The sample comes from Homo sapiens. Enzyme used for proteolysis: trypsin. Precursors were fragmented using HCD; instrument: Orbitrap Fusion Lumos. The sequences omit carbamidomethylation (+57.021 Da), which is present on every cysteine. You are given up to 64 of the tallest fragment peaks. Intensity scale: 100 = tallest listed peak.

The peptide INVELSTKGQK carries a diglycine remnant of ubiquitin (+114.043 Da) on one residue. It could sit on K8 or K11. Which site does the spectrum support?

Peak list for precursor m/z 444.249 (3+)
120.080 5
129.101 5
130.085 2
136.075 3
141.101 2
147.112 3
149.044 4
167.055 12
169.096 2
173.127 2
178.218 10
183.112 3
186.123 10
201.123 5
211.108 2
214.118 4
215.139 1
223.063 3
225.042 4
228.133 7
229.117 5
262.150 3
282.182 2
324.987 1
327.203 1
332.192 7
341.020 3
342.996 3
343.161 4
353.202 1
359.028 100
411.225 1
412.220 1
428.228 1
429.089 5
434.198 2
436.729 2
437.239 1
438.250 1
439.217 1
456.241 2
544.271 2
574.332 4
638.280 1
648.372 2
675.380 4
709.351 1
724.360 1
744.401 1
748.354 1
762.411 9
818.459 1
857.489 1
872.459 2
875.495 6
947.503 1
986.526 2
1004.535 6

Evidence: y1 at 147.112 and y3 at 332.192. Fits K8. Does not fit K11. Assigned site K8: INVELSTK(+114.04)GQK.

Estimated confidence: 99%
Fragment annotation:
m/z 147.112: y1
m/z 332.192: y3
m/z 574.332: y4
m/z 675.380: y5
m/z 762.411: y6
m/z 875.495: y7
m/z 438.250: y7 2+
m/z 1004.535: y8
m/z 228.133: b2
m/z 327.203: b3
m/z 456.241: b4
m/z 129.101: y1-H2O
m/z 130.085: y1-NH3
m/z 744.401: y6-H2O
m/z 857.489: y7-H2O
m/z 986.526: y8-H2O
m/z 211.108: b2-NH3
m/z 439.217: b4-NH3
m/z 343.161: int NVE